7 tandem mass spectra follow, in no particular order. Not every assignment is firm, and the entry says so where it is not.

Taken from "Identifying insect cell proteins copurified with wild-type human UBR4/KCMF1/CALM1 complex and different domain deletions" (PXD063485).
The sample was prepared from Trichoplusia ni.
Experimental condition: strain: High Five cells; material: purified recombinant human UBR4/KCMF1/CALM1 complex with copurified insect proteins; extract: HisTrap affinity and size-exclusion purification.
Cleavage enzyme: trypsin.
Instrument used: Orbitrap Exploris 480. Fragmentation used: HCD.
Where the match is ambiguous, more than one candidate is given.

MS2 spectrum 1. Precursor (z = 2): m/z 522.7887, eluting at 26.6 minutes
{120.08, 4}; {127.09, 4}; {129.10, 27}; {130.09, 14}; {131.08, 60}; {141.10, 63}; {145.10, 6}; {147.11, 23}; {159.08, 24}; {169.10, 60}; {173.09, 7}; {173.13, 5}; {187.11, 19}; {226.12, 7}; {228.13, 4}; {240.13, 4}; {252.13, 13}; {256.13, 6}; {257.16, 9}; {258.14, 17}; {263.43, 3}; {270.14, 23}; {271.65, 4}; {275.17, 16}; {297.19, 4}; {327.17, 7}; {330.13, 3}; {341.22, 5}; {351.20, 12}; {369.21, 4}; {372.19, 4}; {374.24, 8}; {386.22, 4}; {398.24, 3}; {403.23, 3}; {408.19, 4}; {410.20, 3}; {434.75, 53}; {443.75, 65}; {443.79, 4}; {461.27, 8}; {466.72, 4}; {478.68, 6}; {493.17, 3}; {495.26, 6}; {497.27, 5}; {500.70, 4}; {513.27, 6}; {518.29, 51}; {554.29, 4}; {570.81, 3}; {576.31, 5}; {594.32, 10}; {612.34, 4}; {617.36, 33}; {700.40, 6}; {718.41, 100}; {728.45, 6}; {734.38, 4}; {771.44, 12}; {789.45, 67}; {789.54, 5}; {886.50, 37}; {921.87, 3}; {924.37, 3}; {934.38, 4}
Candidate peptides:
  SAPATVGSVQK | very strong, 99%
Theoretical neutral mass: 1043.5611 Da
Share of listed intensity explained: 86%
Bond coverage: 9 of 10
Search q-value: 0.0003
Fragment matches:
y7	718.41
y8	789.45
y9++	443.75
AP-CO internal	141.10
a2	131.08
AP internal	169.10
y9-H2O++	434.75
y5	518.29
y9	886.50
y6	617.36
y1-H2O	129.10
b2	159.08
y1	147.11
PAT internal	270.14
SV internal	187.11
y2-NH3	258.14
y2	275.17
y1-NH3	130.09
PAT-H2O internal	252.13
y8-H2O	771.44
y2-H2O	257.16
y3	374.24
y4	461.27
b4	327.17
AT internal	173.09
PATVGS internal	513.27
AT-CO internal	145.10
b3	256.13
y7-H2O	700.40
a3	228.13
APA internal	240.13
PATV internal	369.21
GSVQ internal	372.19
y8-H2O++	386.22
b5-H2O	410.20

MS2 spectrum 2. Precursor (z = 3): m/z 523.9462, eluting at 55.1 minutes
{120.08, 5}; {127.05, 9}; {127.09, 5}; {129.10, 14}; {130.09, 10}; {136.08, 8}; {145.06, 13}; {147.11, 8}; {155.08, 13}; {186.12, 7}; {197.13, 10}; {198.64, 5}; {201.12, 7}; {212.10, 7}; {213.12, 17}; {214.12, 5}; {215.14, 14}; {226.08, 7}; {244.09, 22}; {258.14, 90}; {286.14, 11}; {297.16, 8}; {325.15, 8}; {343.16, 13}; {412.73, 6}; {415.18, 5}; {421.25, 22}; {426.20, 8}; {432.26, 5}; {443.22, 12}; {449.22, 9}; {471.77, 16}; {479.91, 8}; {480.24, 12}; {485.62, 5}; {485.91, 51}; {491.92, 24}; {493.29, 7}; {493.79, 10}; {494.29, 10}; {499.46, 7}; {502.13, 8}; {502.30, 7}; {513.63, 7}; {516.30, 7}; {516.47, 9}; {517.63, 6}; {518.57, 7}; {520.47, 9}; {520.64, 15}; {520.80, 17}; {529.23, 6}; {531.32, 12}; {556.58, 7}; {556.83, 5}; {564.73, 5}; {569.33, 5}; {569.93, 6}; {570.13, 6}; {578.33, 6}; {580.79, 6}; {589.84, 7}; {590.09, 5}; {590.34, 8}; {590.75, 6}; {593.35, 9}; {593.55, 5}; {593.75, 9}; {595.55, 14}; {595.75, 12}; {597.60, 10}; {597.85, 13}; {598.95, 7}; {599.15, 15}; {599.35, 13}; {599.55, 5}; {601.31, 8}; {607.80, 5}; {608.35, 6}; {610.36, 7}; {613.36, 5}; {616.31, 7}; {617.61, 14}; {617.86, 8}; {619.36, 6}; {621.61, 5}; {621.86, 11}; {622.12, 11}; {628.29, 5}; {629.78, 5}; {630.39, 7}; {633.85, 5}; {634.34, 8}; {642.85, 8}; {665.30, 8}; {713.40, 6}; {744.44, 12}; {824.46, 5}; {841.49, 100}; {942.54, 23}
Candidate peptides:
  [+57.0215]-DIENVTPNVVREK | moderate, 65%
  D[+57.0215]IENVTPNVVREK | very weak, 5%
Fragment matches (best match):
y7	841.49
a2	258.14
y8	942.54
y7++	421.25
y8++	471.77
y1-H2O	129.10
ENV internal	343.16
a1	145.06
y6	744.44
y4	531.32
b2	286.14
y1-NH3	130.09
y11++	642.85
y1	147.11
y11-H2O++ M+1	634.34
ENV-H2O internal	325.15
y5	630.39
b4	529.23
y10++	578.33
y7-NH3++	412.73
y11-H2O++	633.85
y3	432.26
y10-H2O++	569.33
b3	415.18
y7-NH3	824.46
b5	628.29

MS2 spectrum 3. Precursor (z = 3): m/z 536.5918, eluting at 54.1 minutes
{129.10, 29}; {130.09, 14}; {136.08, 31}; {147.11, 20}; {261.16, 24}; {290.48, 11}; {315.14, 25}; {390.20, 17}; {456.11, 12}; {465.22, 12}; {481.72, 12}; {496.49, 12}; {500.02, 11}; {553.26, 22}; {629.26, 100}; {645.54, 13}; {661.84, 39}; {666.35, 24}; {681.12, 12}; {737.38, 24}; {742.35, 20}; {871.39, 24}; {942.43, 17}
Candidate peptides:
  [+57.0215]-ANRDDIEALYENK | moderate, 65%
Fragment matches:
b5	629.26
imm. Y	136.08
y1-H2O	129.10
b5++	315.14
y2	261.16
b7	871.39
y6	737.38
y5	666.35
y4	553.26
y1	147.11
b6	742.35
y3	390.20
b8	942.43
y1-NH3	130.09

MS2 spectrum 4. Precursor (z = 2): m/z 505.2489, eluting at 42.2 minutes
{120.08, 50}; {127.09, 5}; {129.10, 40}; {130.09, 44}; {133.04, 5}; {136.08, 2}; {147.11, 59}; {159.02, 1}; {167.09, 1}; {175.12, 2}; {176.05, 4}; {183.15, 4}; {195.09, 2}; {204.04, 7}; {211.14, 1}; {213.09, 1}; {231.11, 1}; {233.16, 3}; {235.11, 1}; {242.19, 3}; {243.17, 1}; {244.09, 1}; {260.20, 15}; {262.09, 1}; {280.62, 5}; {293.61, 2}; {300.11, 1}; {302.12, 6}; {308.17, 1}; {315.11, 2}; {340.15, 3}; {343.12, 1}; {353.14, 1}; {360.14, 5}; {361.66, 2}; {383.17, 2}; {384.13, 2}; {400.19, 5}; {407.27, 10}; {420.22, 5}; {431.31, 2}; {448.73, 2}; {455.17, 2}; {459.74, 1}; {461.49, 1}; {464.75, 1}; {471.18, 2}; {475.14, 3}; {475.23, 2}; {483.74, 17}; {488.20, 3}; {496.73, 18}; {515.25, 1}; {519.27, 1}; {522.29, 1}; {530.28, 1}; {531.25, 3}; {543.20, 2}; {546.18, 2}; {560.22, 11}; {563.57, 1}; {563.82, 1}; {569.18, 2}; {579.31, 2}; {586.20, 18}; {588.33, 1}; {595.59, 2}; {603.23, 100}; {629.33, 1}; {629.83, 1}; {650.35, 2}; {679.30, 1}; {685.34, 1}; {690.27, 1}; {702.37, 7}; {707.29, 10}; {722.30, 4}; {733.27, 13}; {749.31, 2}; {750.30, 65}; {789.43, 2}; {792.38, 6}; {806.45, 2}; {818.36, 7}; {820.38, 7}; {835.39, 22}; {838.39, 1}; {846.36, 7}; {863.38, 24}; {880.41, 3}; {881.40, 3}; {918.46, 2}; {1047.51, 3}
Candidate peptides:
  [+43.0058]-C[+57.0215]RQDFLK | strong, 90%
Theoretical neutral mass: 1008.4811 Da
Share of listed intensity explained: 76%
Bond coverage: 6 of 6
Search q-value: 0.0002
Source protein: Large ribosomal subunit protein eL21 (LOC113508567, A0A7E5X4C0)
Protein positions: 101-107
Species: Trichoplusia ni
Fragment matches:
b4	603.23
b5	750.30
y1	147.11
imm. F	120.08
y1-NH3	130.09
y1-H2O	129.10
b6	863.38
a6	835.39
parent-NH3++	496.73
b4-NH3	586.20
y2	260.20
b5-NH3	733.27
y3	407.27
b1	204.04
b6-NH3	846.36
b4++	302.12
b2	360.14
imm. C(cam)	133.04
RQD internal	400.19
a5	722.30
a1	176.05
b3	488.20
y2-H2O	242.19
y6-NH3	789.43
y5	650.35
y6	806.45
b4-NH3++	293.61
b3-NH3	471.18
y2-NH3	243.17
y4	522.29
b2-NH3	343.12
QD internal	244.09

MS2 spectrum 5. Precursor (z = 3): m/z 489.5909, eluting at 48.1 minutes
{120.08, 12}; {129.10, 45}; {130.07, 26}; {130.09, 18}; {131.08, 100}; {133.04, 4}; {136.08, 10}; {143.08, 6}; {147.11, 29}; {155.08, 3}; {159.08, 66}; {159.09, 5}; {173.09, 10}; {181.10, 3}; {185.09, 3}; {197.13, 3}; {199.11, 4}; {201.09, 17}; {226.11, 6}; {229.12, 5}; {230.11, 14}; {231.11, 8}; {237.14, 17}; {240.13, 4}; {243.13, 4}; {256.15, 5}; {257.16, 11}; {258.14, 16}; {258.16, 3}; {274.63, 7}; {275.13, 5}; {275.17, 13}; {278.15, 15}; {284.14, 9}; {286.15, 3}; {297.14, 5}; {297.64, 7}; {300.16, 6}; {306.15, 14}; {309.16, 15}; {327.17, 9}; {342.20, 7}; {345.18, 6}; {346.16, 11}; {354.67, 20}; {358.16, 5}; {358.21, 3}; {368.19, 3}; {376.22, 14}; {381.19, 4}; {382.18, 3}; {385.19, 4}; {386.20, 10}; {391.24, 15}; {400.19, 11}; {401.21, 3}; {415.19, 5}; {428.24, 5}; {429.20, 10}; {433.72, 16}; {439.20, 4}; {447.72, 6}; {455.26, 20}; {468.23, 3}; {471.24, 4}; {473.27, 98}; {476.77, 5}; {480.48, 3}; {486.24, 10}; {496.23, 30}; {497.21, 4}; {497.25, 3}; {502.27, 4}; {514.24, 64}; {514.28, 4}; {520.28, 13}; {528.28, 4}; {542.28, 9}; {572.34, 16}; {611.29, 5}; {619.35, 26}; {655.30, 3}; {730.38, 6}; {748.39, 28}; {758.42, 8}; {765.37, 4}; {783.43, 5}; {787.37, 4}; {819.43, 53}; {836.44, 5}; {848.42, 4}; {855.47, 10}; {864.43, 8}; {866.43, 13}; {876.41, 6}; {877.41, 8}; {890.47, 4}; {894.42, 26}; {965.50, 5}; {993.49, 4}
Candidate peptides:
  ENRNPPWVPTQK as its M+1 isotope | very strong, 99%
Theoretical neutral mass: 1464.7474 Da
Share of listed intensity explained: 52%
Bond coverage: 9 of 11
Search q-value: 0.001
Source protein: PHD finger protein 14 isoform X1 (LOC113500783, A0A7E5WAL0)
Protein positions: 350-361
Species: Trichoplusia ni
Fragment matches:
y4	473.27
b4	514.24
y1-H2O	129.10
b4-H2O	496.23
y1	147.11
b7	894.42
b6++	354.67
y4-H2O	455.26
y1-NH3	130.09
y4++	237.14
y5	572.34
y2-NH3	258.14
NPP internal	309.16
y3	376.22
TQ internal	230.11
b5++	306.15
a7	866.43
y2	275.17
y2-H2O	257.16
b3	400.19
b6-NH3++	346.16
a4	486.24
y7	855.47
PW internal	284.14
PTQ internal	327.17
y6	758.42
b5-NH3++	297.64
b7++	447.72
b7-H2O	876.41
b5	611.29
PW-CO internal	256.15
imm. W	159.09
y7++	428.24
b5-H2O++	297.14
a8	965.50
y8++	476.77
NRN internal	385.19
PPW internal	381.19
b4-NH3	497.21
PT internal	199.11
b7-NH3++	439.20
b8	993.49
y3-H2O	358.21
b8++	497.25
WV internal	286.15
b3-H2O	382.18
WV-CO internal	258.16
VP internal	197.13
PT-H2O internal	181.10

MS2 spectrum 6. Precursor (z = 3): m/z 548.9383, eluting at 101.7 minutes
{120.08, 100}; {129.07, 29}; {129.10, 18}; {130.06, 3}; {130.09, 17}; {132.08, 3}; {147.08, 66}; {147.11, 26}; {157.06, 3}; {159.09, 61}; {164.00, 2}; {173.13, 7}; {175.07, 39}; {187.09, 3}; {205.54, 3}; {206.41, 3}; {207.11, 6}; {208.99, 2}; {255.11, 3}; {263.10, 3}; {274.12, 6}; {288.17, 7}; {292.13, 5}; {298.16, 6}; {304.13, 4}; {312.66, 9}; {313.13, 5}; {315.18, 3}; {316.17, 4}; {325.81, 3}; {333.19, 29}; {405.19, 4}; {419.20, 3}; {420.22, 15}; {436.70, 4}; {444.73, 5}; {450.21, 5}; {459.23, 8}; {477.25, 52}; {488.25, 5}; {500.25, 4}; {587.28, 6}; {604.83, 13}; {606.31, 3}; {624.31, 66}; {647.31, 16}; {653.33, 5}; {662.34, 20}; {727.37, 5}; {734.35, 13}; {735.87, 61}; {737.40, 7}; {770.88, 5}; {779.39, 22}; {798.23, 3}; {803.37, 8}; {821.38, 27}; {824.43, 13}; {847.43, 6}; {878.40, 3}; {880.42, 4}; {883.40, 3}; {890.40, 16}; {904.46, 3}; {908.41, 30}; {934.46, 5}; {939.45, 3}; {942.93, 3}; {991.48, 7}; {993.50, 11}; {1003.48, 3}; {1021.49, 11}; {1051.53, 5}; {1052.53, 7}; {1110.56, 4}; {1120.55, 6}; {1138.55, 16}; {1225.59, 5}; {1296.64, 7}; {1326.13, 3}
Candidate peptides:
  SSFDRLDSLFGSWK | very strong, 99%
Theoretical neutral mass: 1643.7944 Da
Share of listed intensity explained: 77%
Bond coverage: 11 of 13
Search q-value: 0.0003
Source protein: 60S ribosomal protein L4 (LOC113508986, A0A7E5X5U8)
Protein positions: 258-271
Species: Trichoplusia ni
Fragment matches:
imm. F	120.08
y5	624.31
a2	147.08
y12++	735.87
imm. W	159.09
y4	477.25
b2	175.07
b8	908.41
y2	333.19
b7	821.38
y1	147.11
y13++	779.39
y11++	662.34
y1-H2O	129.10
y1-NH3	130.09
b8-H2O	890.40
y3	420.22
y10++	604.83
y7	824.43
b9	1021.49
a9	993.50
y5++	312.66
b7-H2O	803.37
y4-H2O	459.23
y6	737.40
SW internal	274.12
y11-H2O++	653.33
y13-NH3++	770.88
b11	1225.59
FGS internal	292.13
y2-NH3	316.17
DRLD internal	500.25
b3-H2O	304.13
FD internal	263.10
y5-H2O	606.31
y2-H2O	315.18
FDR internal	419.20
b9-H2O	1003.48
b2-H2O	157.06

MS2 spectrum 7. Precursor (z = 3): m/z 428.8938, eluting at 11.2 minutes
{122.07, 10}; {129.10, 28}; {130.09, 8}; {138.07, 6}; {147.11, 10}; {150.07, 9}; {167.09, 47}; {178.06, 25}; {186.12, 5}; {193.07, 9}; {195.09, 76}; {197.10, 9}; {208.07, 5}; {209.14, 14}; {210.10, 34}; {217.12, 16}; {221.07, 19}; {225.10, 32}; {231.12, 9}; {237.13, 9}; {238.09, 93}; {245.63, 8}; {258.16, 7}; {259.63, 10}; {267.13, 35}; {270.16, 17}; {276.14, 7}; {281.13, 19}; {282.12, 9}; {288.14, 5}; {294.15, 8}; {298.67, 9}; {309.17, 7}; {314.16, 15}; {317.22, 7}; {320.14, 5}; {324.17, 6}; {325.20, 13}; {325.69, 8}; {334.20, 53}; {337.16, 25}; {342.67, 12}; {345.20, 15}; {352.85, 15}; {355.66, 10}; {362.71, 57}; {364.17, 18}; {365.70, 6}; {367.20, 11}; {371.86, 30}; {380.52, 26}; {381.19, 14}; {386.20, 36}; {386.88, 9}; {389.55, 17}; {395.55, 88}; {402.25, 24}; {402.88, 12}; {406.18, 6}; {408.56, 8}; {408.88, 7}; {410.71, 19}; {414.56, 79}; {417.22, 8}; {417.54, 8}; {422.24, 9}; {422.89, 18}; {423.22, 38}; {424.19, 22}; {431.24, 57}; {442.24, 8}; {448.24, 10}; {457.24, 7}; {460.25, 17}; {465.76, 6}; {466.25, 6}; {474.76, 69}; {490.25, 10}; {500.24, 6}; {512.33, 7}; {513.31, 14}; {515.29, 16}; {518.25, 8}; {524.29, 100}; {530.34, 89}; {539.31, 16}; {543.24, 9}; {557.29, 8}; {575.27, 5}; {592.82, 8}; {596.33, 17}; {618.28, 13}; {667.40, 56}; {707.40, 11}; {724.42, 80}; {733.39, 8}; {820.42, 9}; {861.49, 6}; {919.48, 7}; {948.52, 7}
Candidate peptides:
  [+43.0058]-GHVSHGHGRIGK | strong, 85%
Theoretical neutral mass: 1283.6595 Da
Share of listed intensity explained: 62%
Bond coverage: 9 of 11
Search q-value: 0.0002
Source protein: Large ribosomal subunit protein uL15 (LOC113508582, A0A7E5X521)
Protein positions: 13-24
Species: Trichoplusia ni
Fragment matches:
y10++	524.29
b2	238.09
y5	530.34
y11+++	395.55
y7	724.42
HG internal	195.09
y9++	474.76
y7++	362.71
y8++	431.24
y6	667.40
y6++	334.20
HG-CO internal	167.09
parent-NH3+++	423.22
a2	210.10
SH internal	225.10
y1-H2O	129.10
b3	337.16
b4	424.19
b5++	281.13
parent-H2O+++	422.89
y10-H2O++	515.29
y5-NH3	513.31
VSHG internal	381.19
HV-CO internal	209.14
b6	618.28
y7-NH3	707.40
y1	147.11
SHG internal	282.12
HV internal	237.13
b5-H2O	543.24
SH-CO internal	197.10
y1-NH3	130.09
y11++	592.82
y6-NH3++	325.69
a3	309.17
y9	948.52
y3	317.22
HVS internal	324.17
y9-H2O++	465.76
b4-H2O	406.18
y8	861.49
y2-H2O	186.12